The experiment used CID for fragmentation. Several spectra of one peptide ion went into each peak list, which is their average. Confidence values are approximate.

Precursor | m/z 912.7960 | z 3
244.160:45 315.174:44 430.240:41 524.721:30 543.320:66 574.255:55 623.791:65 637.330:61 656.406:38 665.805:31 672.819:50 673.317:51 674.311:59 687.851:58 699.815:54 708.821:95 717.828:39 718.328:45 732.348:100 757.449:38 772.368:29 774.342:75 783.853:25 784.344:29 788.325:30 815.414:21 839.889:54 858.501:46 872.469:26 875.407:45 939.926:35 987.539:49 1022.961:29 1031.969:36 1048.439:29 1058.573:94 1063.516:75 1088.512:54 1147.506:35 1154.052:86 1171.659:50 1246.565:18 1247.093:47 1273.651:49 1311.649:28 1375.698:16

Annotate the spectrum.
y2 +KP (244.160) | y3 +W (430.240) | y4 +I (543.320) | y5 +I (656.406) | y6 +T (757.449) | y7 +T (858.501) | y8 +E (987.539) | y9 +A (1058.573) | y10 +I (1171.659) | b7 (788.325) | b9 +PY (1048.439) | b9 2+ (524.721) | b10 +V (1147.506) | b10 2+ (574.255) | b11 +V (1246.565) | b11 2+ (623.791) | b12 2+ +T (674.311) | b13 2+ +S (717.828) | b15 2+ +MI (839.889) | b16 2+ +A (875.407) | b17 2+ +E (939.926) | b21 2+ (1154.052) | b22 2+ +W (1247.093) | b12-NH3 2+ (665.805) | b13-H2O 2+ (708.821) | b14-H2O 2+ (774.342) | b19-H2O 2+ (1031.969) | b20-H2O 2+ (1088.512) | int(WK) (315.174) | b13 2+ isotope (718.328)

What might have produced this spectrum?
RPASNM[Oxidation]DPYVVTSMIAETTIIWKP
Confidence: very strong

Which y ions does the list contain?
y2, y3, y4, y5, y6, y7, y8, y9 and y10.